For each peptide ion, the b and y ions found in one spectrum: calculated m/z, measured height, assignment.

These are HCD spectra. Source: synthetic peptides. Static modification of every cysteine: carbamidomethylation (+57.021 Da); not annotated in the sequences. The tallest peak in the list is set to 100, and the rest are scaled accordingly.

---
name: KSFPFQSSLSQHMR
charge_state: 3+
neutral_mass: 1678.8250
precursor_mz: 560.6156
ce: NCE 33
data:
  175.119: 100  # y1
  216.134: 15  # b2
  222.113: 10  # y3^2
  286.142: 5  # y4^2
  304.166: 8  # b5^2
  306.159: 26  # y2
  329.658: 21  # y5^2
  363.203: 21  # b3
  368.195: 13  # b6^2
  386.200: 10  # y6^2
  411.711: 3  # b7^2
  429.716: 8  # y7^2
  443.218: 44  # y3
  460.255: 21  # b4
  473.232: 10  # y8^2
  537.261: 10  # y9^2
  571.277: 28  # y4
  607.324: 26  # b5
  610.796: 13  # y10^2
  658.309: 92  # y5
  659.322: 77  # y11^2
  732.856: 10  # y12^2
  735.382: 8  # b6
  771.393: 33  # y6
  822.414: 5  # b7
  858.425: 28  # y7
  909.446: 8  # b8
  945.457: 51  # y8
  1073.516: 15  # y9
  1220.584: 8  # y10

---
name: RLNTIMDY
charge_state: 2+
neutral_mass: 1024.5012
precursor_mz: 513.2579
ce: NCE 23
data:
  182.081: 78  # y1
  297.108: 67  # y2
  299.687: 6  # b5^2
  365.207: 4  # b6^2
  422.721: 3  # b7^2
  428.149: 17  # y3
  485.283: 16  # b4
  598.367: 70  # b5
  729.408: 100  # b6
  844.435: 82  # b7

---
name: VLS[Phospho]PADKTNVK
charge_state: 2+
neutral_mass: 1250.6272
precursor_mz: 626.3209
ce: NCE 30
data:
  147.113: 36  # y1
  213.160: 21  # b2
  246.181: 6  # y2
  380.158: 39  # b3
  436.745: 67  # y8^2
  461.272: 9  # y4
  520.245: 26  # y9^2
  576.787: 28  # y10^2
  589.367: 18  # y5
  663.275: 8  # b6
  704.394: 35  # y6
  775.431: 14  # y7
  791.370: 16  # b7
  872.484: 100  # y8
  1006.461: 6  # b9
  1039.482: 13  # y9

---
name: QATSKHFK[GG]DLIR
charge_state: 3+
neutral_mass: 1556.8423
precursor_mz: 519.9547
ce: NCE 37
data:
  175.119: 53  # y1
  200.103: 6  # b2
  288.203: 16  # y2
  301.151: 3  # b3
  379.730: 1  # y5^2
  401.287: 69  # y3
  453.264: 12  # y6^2
  516.314: 81  # y4
  521.793: 82  # y7^2
  585.841: 17  # y8^2
  629.357: 29  # y9^2
  679.881: 26  # y10^2
  715.399: 11  # y11^2
  758.452: 65  # y5
  800.405: 5  # b7
  905.520: 100  # y6
  1042.579: 39  # y7
  1170.674: 2  # y8

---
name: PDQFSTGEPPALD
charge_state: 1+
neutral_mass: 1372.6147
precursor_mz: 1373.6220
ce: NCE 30
data:
  213.087: 3  # b2
  341.146: 12  # b3
  415.219: 8  # y4
  488.214: 9  # b4
  512.271: 100  # y5
  575.246: 2  # b5
  733.315: 2  # b7
  862.358: 6  # b8
  959.411: 3  # b9
  1127.500: 3  # b11
  1240.584: 2  # b12